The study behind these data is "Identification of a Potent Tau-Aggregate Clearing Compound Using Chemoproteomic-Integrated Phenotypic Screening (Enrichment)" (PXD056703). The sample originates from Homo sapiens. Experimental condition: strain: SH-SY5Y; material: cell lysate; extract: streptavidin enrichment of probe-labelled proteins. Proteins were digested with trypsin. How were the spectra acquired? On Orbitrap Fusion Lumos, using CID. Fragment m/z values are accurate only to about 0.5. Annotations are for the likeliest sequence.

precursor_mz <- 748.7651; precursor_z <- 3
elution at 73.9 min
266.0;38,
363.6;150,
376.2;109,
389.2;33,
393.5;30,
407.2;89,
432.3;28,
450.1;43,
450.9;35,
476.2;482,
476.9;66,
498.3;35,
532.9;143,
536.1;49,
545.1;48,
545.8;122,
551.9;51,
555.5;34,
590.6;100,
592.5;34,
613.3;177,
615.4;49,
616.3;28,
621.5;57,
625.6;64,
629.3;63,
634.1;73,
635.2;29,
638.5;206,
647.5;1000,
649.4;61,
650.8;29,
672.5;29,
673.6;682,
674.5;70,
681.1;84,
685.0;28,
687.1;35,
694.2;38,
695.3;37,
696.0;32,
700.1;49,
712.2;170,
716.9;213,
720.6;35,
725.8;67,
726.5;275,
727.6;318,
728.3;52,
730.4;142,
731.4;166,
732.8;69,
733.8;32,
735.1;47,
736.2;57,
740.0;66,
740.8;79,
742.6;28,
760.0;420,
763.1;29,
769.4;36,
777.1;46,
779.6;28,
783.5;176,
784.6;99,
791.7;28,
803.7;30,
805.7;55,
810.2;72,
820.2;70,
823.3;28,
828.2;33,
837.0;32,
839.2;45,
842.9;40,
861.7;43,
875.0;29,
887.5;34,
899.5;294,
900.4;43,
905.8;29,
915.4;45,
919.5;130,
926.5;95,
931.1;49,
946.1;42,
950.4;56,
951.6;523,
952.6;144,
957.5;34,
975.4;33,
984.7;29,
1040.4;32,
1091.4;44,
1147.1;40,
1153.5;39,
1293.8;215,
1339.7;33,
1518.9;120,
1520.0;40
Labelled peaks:
- 376.2: y1
- 629.3: y4
- 726.5: y5
- 783.5: y6
- 951.6: y8
- 476.2: y8++
- 532.9: y9++
- 673.6: y12++
- 984.7: y16++
- 899.5: b6
- 590.6: b9++
- 1293.8: b10
- 647.5: b10++
- 696.0: b11++
- 1518.9: b13
- 760.0: b13++
- 638.5: b10-H2O++
- 731.4: b4 or b12++
- 784.6: y6 M+1
- 900.4: b6 M+1
- 952.6: y8 M+1
- 1520.0: b13 M+1
ID: M(+15.99)EK(+229.16)PPAPPSLPAGPPGVK(+229.16)
Confidence: 99%
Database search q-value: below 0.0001 | Taxon: Homo sapiens | Precursor neutral mass: 2243.273 Da